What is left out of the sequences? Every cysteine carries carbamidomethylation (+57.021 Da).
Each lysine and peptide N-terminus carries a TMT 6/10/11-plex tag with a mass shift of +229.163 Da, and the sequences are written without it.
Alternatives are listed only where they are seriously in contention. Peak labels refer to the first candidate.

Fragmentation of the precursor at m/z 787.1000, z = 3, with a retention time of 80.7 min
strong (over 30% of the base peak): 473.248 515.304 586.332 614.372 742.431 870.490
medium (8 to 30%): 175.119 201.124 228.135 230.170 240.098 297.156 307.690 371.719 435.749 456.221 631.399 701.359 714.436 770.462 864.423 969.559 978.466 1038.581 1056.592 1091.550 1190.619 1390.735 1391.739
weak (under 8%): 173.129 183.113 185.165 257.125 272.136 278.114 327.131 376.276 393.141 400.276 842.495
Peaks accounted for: 175.119 [y1]; 473.248 [y4]; 586.332 [y5]; 701.359 [y6]; 864.423 [y7]; 978.466 [y8]; 1091.550 [y9]; 1190.619 [y10]; 1390.735 [y12]; 400.276 [b2]; 515.304 [b3]; 614.372 [b4]; 742.431 [b5]; 870.490 [b6]; 969.559 [b7]; 1056.592 [b8]; 272.136 [y2-17]; 456.221 [y4-17]; 1038.581 [b8-18]; 714.436 [a5]; 842.495 [a6]; 173.129 [internal-SL-28]; 183.113 [internal-SL-18]; 201.124 [internal-SL]; 228.135 [internal-VQ]; 257.125 [internal-QQ]; 278.114 [internal-NY]; 393.141 [internal-NYD]; 230.170 [whole tag]; 1391.739 [y12 M+1]
Best match: GIDVQQVSLVINYDLPSNR [0.99]
Mods: only the fixed ones
Calculated mass: 2358.2746 Da
Precursor mass error: +1.5 ppm
Share of listed intensity explained: 85%
Residues whose order the peaks leave open: G1-I2, P16-N18

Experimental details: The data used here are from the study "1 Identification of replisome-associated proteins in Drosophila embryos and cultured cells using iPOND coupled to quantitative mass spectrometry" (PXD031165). The sample material stems from Drosophila melanogaster. Experimental condition: extract: iPOND streptavidin pull-down of EdU-labelled nascent chromatin; multiplexed conditions: EdU pulse and thymidine chase replicates. Digested with trypsin. Fragmented by HCD.